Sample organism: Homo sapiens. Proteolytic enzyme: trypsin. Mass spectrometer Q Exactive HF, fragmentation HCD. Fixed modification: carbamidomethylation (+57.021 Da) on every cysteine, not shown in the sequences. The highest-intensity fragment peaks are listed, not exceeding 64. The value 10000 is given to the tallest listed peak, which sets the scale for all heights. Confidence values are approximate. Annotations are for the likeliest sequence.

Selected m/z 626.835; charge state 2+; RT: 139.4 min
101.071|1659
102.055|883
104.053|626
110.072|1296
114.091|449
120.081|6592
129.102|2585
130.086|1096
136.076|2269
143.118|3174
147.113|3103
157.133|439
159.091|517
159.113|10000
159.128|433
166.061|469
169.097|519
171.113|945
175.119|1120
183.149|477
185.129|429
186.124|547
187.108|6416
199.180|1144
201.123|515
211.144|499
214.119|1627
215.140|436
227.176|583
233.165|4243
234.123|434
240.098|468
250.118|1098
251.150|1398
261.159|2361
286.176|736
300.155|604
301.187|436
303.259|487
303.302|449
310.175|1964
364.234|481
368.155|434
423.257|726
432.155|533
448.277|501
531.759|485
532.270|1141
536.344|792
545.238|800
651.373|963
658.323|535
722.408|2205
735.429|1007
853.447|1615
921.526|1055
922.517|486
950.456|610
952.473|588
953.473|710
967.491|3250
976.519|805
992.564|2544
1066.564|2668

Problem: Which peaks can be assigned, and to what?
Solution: 147.113: y1 +K; 310.175: y2 +Y; 423.257: y3 +I; 536.344: y4 +L; 651.373: y5 +D; 722.408: y6 +A; 853.447: y7 +M; 967.491: y8 +N; 1066.564: y9 +V; 187.108: b2 +SV; 286.176: b3 +V; 129.102: y1-H2O; 130.086: y1-NH3; 950.456: y8-NH3; 169.097: b2-H2O; 159.113: a2; 186.124: internal VN-CO; 199.180: internal LI-CO; 214.119: internal VN; 227.176: internal LI; 300.155: internal ADL; 432.155: internal NMAD; 104.053: imm M; 136.076: imm Y

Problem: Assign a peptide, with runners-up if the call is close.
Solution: SVVNMADLIYK
Probability correct: 99%
Other contenders: none
Likely also present: FLASVSTVLTSK (2+, m/z 626.86): 261.159: b2; 448.277: y4; 735.429: y7; 921.526: y9; 992.564: y10